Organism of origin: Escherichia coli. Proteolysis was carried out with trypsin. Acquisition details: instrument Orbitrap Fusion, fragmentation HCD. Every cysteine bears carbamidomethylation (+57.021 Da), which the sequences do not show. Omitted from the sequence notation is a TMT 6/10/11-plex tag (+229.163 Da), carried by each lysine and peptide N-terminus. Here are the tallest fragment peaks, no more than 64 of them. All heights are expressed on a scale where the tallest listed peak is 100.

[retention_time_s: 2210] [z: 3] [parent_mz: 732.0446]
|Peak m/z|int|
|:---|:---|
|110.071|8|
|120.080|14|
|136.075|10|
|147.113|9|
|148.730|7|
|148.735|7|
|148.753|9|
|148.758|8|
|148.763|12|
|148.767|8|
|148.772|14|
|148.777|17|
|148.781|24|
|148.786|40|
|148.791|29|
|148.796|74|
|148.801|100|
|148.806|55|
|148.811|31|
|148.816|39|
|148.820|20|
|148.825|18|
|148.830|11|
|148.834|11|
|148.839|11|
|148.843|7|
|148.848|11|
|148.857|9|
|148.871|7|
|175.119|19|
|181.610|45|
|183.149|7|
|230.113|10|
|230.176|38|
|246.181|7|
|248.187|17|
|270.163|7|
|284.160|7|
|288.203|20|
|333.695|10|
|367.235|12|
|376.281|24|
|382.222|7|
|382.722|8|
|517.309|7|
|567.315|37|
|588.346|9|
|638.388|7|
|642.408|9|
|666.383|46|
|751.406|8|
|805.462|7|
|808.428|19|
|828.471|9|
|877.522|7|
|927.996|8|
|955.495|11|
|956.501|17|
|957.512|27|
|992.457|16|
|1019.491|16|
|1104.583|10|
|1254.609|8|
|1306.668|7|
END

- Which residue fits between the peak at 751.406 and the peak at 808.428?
  The distance between the peaks is 57.022, which fits the residue mass of glycine (G), 57.021.

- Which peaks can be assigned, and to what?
  666.383 b4, 567.315 b3, 288.203 y2, 808.428 y7, 175.119 y1, 120.080 Imm-F, 367.235 b1, 955.495 y8, 333.695 b4²⁺, 136.075 Imm-Y, 588.346 y5, 751.406 y6, 110.071 Imm-H, 1254.609 y11-CH4SO, 382.222 b5²⁺, 284.160 b3²⁺, 517.309 y4

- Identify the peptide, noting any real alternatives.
  HAEVPLSEM(ox)FGYATQLR
Confidence in the match: confident

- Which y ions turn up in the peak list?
  y1, y2, y4, y5, y6, y7 and y8.

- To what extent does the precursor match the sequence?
  The calculated m/z comes out at 732.0437, for an error of +1.3 ppm.